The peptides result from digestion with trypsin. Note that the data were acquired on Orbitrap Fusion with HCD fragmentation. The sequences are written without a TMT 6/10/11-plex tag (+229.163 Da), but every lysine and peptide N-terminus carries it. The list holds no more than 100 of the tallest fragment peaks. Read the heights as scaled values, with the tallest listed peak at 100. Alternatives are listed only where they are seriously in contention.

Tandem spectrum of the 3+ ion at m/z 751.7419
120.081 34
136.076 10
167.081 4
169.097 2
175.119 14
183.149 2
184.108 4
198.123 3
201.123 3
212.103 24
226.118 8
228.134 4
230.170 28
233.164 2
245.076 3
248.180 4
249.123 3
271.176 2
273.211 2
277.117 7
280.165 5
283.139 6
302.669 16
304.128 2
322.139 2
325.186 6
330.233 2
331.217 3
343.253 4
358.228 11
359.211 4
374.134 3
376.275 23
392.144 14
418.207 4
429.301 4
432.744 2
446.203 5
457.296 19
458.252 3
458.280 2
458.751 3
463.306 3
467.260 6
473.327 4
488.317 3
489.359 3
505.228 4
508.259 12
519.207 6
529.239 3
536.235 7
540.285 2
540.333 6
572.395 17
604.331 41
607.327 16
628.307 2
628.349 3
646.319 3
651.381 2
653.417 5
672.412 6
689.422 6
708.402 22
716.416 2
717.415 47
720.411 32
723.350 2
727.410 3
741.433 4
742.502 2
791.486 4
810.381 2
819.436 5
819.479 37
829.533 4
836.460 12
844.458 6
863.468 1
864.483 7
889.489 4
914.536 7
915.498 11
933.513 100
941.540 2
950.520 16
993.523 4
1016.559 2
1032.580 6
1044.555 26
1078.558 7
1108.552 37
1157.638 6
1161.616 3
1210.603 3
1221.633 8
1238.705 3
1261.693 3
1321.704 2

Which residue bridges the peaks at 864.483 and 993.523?
The residue matching the gap of 129.040 is glutamate (E), residue mass 129.043.

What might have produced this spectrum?
#1 QVM[+15.9949]IFEDLVPQGYTVIR (near certain)

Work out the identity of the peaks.
175.119,y1
488.317,y4
651.381,y5
708.402,y6
836.460,y7
933.513,y8
467.260,y8++
1032.580,y9
358.228,b1
457.296,b2
604.331,b3
717.415,b4
864.483,b5
993.523,b6
1108.552,b7
1221.633,b8
271.176,y2-NH3
819.436,y7-NH3
915.498,y8-H2O
458.252,y8-H2O++
458.751,y8-NH3++
540.333,b3-CH4SO
653.417,b4-CH4SO
1044.555,b7-CH4SO
1157.638,b8-CH4SO
330.233,a1
429.301,a2
689.422,a4
198.123,int(PQ-CO)
201.123,int(TV)
226.118,int(PQ)
245.076,int(ED)
249.123,int(FE-CO)
277.117,int(FE)
283.139,int(PQG)
304.128,int(GYT-H2O)
322.139,int(GYT)
325.186,int(VPQ)
374.134,int(FED-H2O)
392.144,int(FED)
446.203,int(PQGY)
505.228,int(IFED)
646.319,int(PQGYTV)
120.081,F immonium
136.076,Y immonium
230.170,cleaved tag

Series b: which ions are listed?
b1, b2, b3, b4, b5, b6, b7 and b8.

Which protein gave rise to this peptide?
FI12013p (CG13658-RB, D3DMJ1), residues 143 to 159; number of other genes with the same peptide: 3.

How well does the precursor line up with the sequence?
Since the calculated m/z is 751.7432, the error works out to -1.7 ppm.